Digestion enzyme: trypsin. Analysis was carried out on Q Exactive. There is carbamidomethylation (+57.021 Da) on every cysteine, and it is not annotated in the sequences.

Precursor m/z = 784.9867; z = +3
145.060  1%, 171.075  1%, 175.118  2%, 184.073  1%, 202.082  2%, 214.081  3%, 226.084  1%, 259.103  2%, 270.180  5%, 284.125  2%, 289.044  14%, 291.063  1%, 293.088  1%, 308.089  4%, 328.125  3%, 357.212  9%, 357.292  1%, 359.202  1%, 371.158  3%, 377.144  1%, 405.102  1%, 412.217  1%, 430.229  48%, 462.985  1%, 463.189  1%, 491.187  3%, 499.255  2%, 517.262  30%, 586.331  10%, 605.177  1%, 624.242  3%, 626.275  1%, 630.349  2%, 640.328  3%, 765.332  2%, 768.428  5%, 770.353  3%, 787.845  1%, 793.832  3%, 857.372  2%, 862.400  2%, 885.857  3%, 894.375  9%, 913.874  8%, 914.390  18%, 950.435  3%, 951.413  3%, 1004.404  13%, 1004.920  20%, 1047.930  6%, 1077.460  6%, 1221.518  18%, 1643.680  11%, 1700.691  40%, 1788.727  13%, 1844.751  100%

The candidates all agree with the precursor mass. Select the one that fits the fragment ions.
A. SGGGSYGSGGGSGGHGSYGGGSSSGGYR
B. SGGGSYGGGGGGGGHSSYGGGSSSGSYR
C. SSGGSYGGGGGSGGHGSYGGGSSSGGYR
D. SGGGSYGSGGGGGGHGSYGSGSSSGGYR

D, i.e. SGGGSYGSGGGGGGHGSYGSGSSSGGYR.

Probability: 99%
Interpreted peaks: 145.060 -> b2, 175.118 -> y1, 184.073 -> b3-H2O, 202.082 -> b3, 259.103 -> b4, 328.125 -> b5-H2O, 491.187 -> b6-H2O, 765.332 -> y17++, 770.353 -> y8, 793.832 -> y18++, 857.372 -> y9, 885.857 -> y21-NH3++, 894.375 -> y21++, 913.874 -> y22-H2O++, 914.390 -> y10, 1004.404 -> y23++, 1047.930 -> y24++, 1077.460 -> y11, 1221.518 -> y13, 1643.680 -> y19, 1700.691 -> y20, 1844.751 -> y22